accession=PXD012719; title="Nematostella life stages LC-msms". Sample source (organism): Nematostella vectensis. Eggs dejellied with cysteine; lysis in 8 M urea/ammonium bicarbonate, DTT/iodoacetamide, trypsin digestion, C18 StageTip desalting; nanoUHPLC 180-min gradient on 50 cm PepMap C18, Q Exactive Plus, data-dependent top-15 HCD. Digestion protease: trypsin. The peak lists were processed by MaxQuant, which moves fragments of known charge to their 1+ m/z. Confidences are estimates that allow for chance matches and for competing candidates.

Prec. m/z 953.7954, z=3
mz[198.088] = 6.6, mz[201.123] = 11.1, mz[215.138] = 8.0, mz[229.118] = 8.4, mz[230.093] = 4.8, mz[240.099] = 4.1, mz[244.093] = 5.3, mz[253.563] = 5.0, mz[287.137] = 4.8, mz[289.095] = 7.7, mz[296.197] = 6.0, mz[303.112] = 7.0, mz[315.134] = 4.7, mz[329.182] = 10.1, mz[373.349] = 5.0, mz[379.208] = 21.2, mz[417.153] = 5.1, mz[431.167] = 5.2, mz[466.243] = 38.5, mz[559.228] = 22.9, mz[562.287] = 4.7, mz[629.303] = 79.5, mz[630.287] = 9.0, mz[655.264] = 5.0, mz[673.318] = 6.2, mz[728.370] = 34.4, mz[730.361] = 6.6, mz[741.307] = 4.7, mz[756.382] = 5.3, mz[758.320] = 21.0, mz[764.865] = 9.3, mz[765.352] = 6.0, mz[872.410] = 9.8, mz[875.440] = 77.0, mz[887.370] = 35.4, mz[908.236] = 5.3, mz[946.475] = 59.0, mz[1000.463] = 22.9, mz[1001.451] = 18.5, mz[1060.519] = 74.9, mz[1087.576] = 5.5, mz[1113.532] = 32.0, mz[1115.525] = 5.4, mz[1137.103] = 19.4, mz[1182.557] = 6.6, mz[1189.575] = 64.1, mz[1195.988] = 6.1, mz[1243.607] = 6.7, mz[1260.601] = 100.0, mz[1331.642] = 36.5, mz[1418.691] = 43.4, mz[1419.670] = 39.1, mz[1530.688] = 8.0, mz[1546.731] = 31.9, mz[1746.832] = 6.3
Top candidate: AAC(+57.02)QQAGAELISIQSAAENAFVYSGFR
Match confidence: secure, 99%
Monoisotopic mass: 2858.3657 Da
Mass error: -0.5 ppm
Residues the ladder does not order: A1-C3, A6-A8, S12-I13, G25-R27
Fragment matches:
201.123 IS internal
244.093 EN internal
289.095 C(+57.02)Q internal
303.112 b3
329.182 SIQ internal
379.208 y3
417.153 C(+57.02)QQ internal
431.167 b4
466.243 y4
559.228 b5
629.303 y5
728.370 y6
741.307 b8-NH3
758.320 b8
764.865 y14-H2O²⁺
765.352 y14-NH3²⁺
875.440 y7
887.370 b9
946.475 y8
1000.463 b10
1060.519 y9
1113.532 b11
1182.557 b12-H2O
1189.575 y10
1260.601 y11
1331.642 y12
1418.691 y13
1546.731 y14
1746.832 y16